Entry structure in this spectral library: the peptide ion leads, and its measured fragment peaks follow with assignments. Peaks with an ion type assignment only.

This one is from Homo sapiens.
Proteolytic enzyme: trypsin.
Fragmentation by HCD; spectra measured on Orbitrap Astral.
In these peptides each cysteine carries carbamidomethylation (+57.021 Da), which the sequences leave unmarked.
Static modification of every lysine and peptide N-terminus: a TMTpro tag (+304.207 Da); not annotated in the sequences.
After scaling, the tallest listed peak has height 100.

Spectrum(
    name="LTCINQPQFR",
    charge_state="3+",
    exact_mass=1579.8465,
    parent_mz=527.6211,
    peaks=[(120.080,6.6,"immonium F"),(158.093,5.9,"y_1-NH3"),(175.120,18.6,"y_1"),(226.118,24.8,"QP internal"),(243.109,8.4,"NQ internal"),(274.152,13.8,"y_4²⁺"),(305.162,5.6,"y_2-NH3"),(305.215,21.4,"whole tag"),(322.193,11.5,"y_2"),(390.308,5.7,"a_1"),(418.297,44.8,"b_1"),(450.243,16.8,"y_3"),(501.333,32.5,"b_2-H2O"),(519.345,41.3,"b_2"),(530.273,12.8,"y_4-NH3"),(547.296,100.0,"y_4"),(651.380,14.4,"a_3"),(658.328,16.5,"y_5-NH3"),(661.371,6.4,"b_3-H2O"),(675.357,8.9,"y_5"),(679.373,57.6,"b_3"),(772.372,18.4,"y_6-NH3"),(789.394,41.5,"y_6"),(792.463,13.7,"b_4"),(902.490,7.8,"y_7"),(906.503,8.6,"b_5")]
)
Est. probability: 0.99

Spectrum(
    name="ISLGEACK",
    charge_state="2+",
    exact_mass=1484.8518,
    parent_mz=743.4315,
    peaks=[(305.215,92.7,"whole tag"),(390.305,49.2,"a_1"),(418.299,63.1,"b_1"),(451.322,100.0,"y_1"),(487.321,14.4,"b_2-H2O"),(505.328,70.1,"b_2"),(600.409,30.2,"b_3-H2O"),(611.348,25.9,"y_2"),(618.410,23.6,"b_3"),(804.481,31.5,"b_5"),(868.446,54.7,"y_5"),(875.510,25.7,"b_6"),(1068.572,27.6,"y_7")]
)
Est. probability: 0.98

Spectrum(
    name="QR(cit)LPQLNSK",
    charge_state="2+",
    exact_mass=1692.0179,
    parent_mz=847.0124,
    peaks=[(305.215,55.0,"whole tag"),(433.275,34.1,"b_1"),(451.317,61.3,"y_1"),(453.247,17.3,"PQLN internal"),(590.361,47.0,"b_2"),(652.396,88.8,"y_3"),(675.459,21.1,"a_3"),(703.441,72.8,"b_3"),(765.483,44.6,"y_4"),(800.508,13.4,"b_4"),(838.514,19.4,"precursor-NH3²⁺"),(839.020,32.6,"precursor-NH3²⁺ M+1"),(973.559,31.5,"y_6-NH3"),(990.590,100.0,"y_6"),(1103.674,19.6,"y_7")]
)
Est. probability: 0.90

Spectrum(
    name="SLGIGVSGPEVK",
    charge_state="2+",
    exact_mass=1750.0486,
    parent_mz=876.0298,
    peaks=[(305.216,45.2,"whole tag"),(392.247,41.4,"b_1"),(451.323,60.3,"y_1"),(477.336,21.3,"a_2"),(550.389,43.9,"y_2"),(562.357,59.2,"b_3"),(675.439,28.4,"b_4"),(732.457,81.5,"b_5"),(776.481,57.9,"y_4"),(831.527,35.3,"b_6"),(920.533,100.0,"y_6")]
)
Est. probability: 0.99